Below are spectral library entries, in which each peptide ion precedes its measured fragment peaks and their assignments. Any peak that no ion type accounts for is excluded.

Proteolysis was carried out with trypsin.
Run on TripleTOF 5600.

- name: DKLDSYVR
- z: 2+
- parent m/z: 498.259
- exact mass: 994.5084
136.074=114 imm Y;158.092=42 y1-17;175.120=135 y1;223.106=72 int SY-28;226.119=293 b2-18
227.106=55 b2-17;229.119=85 int LD;244.129=181 b2;251.105=45 int SY;257.159=103 y2-17
274.189=34 y2;298.139=39 int LDS-18;316.154=59 int LDS;339.202=138 b3-18;340.180=39 b3-17
348.124=53 int DSY-18;357.214=85 b3;366.132=40 int DSY;432.234=24 y7-17(2+);437.252=61 y3
472.236=34 b4;524.281=528 y4;621.293=32 y5-18;639.304=844 y5;735.364=27 y6-17
752.392=999 y6;880.485=130 y7
Certainty: high

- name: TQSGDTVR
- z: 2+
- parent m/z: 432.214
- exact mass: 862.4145
175.122=256 y1;230.112=415 b2;274.187=155 y2;317.156=219 b3;375.234=563 y3
423.213=364 prec-18(2+);490.262=207 y4;529.281=154 y5-18;547.270=568 y5;616.299=307 y6-18
634.322=999 y6;744.374=219 y7-18;745.345=411 y7-17;762.372=205 y7
Certainty: high

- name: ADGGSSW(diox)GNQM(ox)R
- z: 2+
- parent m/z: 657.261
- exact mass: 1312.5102
187.075=57 b2;322.154=86 y2;433.185=58 y3-17;450.213=87 y3;475.188=57 b6
557.288=238 y5-64;564.244=86 y4;621.279=695 y5;648.258=274 prec-18(2+);693.241=152 b7
775.358=57 y6-64;822.318=86 y6-17;839.334=115 y6;908.368=86 y7-18;909.354=86 y7-17
949.417=86 y8-64;1063.454=65 y10-64;1109.468=57 y10-18;1127.466=57 y10;1313.527=999 prec
Certainty: fairly high

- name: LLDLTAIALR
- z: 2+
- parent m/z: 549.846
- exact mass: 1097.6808
175.115=208 y1;199.180=580 a2;201.122=183 int LD-28;227.173=325 b2;229.122=91 int LD
271.180=159 y2-17;288.205=92 y2;342.201=507 b3;342.216=185 y3-17;357.212=75 int TAIA
359.236=160 y3;401.206=98 int DLTA;427.291=121 a4;455.286=91 b4;472.333=183 y4
543.363=512 y5;556.332=115 b5;626.379=172 y6-18;627.374=44 b6;644.402=514 y6
739.468=46 y7-18;740.452=46 b7;757.504=231 y7;854.518=138 y8-18;872.526=999 y8
985.611=344 y9
Certainty: high

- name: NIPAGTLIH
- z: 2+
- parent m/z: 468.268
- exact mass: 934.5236
110.072=137 imm H;141.100=154 int PA-28;156.077=297 y1;169.097=108 int PA;200.140=634 a2
212.105=78 int AGT-18;226.117=125 int PAG;228.136=148 b2;230.119=68 int AGT;254.148=103 int GTL-18
269.161=148 y2;272.159=45 int GTL;297.191=50 a3;325.186=50 b3;327.170=148 int PAGT
343.195=45 int AGTL;354.706=576 y7(2+);355.202=58 y7(2+) isotope;382.247=57 y3;385.248=30 int GTLI
396.226=34 b4;440.252=222 int PAGTL;522.305=56 y5-18;540.317=97 y5;553.337=103 int PAGTLI
611.348=120 y6;690.403=40 y7-18;708.406=999 y7
Certainty: high

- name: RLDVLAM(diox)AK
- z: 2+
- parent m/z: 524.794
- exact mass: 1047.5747
129.101=265 y1-18;130.086=283 y1-17;147.111=150 y1;201.126=61 y2-17;207.079=87 int AM(diox)-28
218.150=247 y2;235.074=151 int AM(diox);253.167=79 b2-17;270.193=66 b2;368.192=381 b3-17
381.183=240 y3;385.219=999 b3;416.226=70 b7(2+);452.221=211 y4;467.263=211 b4-17
484.289=644 b4;565.297=105 y5;569.374=163 a5;580.351=166 b5-17;597.368=477 b5
640.414=296 a6;651.393=143 b6-17;664.354=61 y6;668.411=815 b6;779.398=69 y7
803.443=97 a7;814.421=116 b7-17;831.440=521 b7;874.486=511 y8-18;892.483=72 y8
902.472=285 b8
Certainty: fairly high